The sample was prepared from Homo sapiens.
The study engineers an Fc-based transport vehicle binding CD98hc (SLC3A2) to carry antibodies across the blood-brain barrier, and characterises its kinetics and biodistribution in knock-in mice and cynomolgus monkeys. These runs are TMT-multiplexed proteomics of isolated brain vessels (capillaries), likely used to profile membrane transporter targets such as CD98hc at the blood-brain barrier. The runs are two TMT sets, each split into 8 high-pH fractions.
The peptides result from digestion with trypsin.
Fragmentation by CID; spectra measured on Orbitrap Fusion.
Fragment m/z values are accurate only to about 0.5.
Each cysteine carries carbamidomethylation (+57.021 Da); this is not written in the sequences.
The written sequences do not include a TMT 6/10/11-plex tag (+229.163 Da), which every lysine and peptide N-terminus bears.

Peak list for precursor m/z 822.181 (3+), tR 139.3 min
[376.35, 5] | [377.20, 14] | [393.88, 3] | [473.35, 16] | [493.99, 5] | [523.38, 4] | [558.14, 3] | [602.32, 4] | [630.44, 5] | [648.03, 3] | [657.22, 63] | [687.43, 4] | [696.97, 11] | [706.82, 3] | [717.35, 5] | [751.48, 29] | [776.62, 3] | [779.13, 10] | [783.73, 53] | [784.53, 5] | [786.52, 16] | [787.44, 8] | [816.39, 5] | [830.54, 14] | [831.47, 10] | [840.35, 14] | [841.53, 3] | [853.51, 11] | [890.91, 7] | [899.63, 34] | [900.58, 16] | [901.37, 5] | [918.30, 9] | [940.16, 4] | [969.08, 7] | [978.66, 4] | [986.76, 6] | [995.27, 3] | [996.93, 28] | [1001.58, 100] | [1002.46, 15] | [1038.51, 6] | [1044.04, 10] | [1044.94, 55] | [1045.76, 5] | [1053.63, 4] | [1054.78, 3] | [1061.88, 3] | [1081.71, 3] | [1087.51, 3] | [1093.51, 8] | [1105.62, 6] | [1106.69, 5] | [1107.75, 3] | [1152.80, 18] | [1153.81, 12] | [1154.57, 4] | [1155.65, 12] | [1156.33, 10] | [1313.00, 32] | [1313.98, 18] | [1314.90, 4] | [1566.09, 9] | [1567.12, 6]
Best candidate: FPGVGVLPGVPTGAGVKPK
P(correct): 0.99
PTMs: only the fixed ones; Molecular formula: C108[13C]12H197N24[15N]3O27; Monoisotopic mass: 2463.5186 Da; Matched intensity: 58%; Taxon: Homo sapiens; Measured neutral mass: 2463.521 Da
Fragment ions:
[376.35, 5] [y1] | [377.20, 14] [b1] | [393.88, 3] [none] | [473.35, 16] [y2] | [493.99, 5] [y5^2+] | [523.38, 4] [none] | [558.14, 3] [y7^2+] | [602.32, 4] [none] | [630.44, 5] [b4] | [648.03, 3] [y9-H2O^2+] | [657.22, 63] [y9^2+] | [687.43, 4] [b5] | [696.97, 11] [y18^3+] | [706.82, 3] [y10^2+] | [717.35, 5] [none] | [751.48, 29] [none] | [776.62, 3] [none] | [779.13, 10] [none] | [783.73, 53] [y12^2+] | [784.53, 5] [none] | [786.52, 16] [b6] | [787.44, 8] [b6 iso1] | [816.39, 5] [parent-H2O^3+] | [830.54, 14] [y3] | [831.47, 10] [none] | [840.35, 14] [y13^2+] | [841.53, 3] [none] | [853.51, 11] [none] | [890.91, 7] [none] | [899.63, 34] [b7] | [900.58, 16] [b7 iso1] | [901.37, 5] [none] | [918.30, 9] [y15^2+] | [940.16, 4] [none] | [969.08, 7] [none] | [978.66, 4] [b8-H2O] | [986.76, 6] [y5] | [995.27, 3] [none] | [996.93, 28] [none] | [1001.58, 100] [none] | [1002.46, 15] [none] | [1038.51, 6] [none] | [1044.04, 10] [none] | [1044.94, 55] [y18^2+] | [1045.76, 5] [none] | [1053.63, 4] [b9] | [1054.78, 3] [b9 iso1] | [1061.88, 3] [none] | [1081.71, 3] [none] | [1087.51, 3] [none] | [1093.51, 8] [none] | [1105.62, 6] [none] | [1106.69, 5] [none] | [1107.75, 3] [none] | [1152.80, 18] [b10] | [1153.81, 12] [b10 iso1] | [1154.57, 4] [none] | [1155.65, 12] [none] | [1156.33, 10] [none] | [1313.00, 32] [y9] | [1313.98, 18] [y9 iso1] | [1314.90, 4] [none] | [1566.09, 9] [y12] | [1567.12, 6] [y12 iso1]